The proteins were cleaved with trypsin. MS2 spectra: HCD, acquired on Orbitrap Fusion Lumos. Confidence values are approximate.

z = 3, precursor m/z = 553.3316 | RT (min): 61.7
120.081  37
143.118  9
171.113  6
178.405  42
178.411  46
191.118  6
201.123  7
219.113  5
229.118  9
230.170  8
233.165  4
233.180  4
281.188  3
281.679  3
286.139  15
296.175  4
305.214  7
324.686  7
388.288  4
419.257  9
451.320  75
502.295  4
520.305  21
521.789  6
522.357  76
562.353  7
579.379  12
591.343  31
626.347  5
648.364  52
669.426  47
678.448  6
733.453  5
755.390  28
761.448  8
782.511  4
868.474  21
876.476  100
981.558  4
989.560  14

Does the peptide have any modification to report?
Yes, report a TMTpro tag on the N-terminus and a TMTpro tag on K10.

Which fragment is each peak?
876.476 = b6, 522.357 = y2, 451.320 = y1, 648.364 = b4, 669.426 = y3, 120.081 = imm(F), 591.343 = b3, 520.305 = b2, 286.139 = int GLD, 989.560 = b7, 419.257 = b1, 143.118 = int GL-CO, 229.118 = int LD, 761.448 = b5, 305.214 = tag ion, 201.123 = int LD-CO, 191.118 = int FA-CO, 171.113 = int GL, 219.113 = int FA, 733.453 = a5, 782.511 = y4, 502.295 = b2-H2O

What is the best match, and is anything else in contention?
(tmtpro)-NTAGLDIFAK(tmtpro), secure, 99%

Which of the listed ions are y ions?
y1, y2, y3 and y4.

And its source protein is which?
Chloride intracellular channel protein 1 (CLIC1, O00299), residues 104 to 113.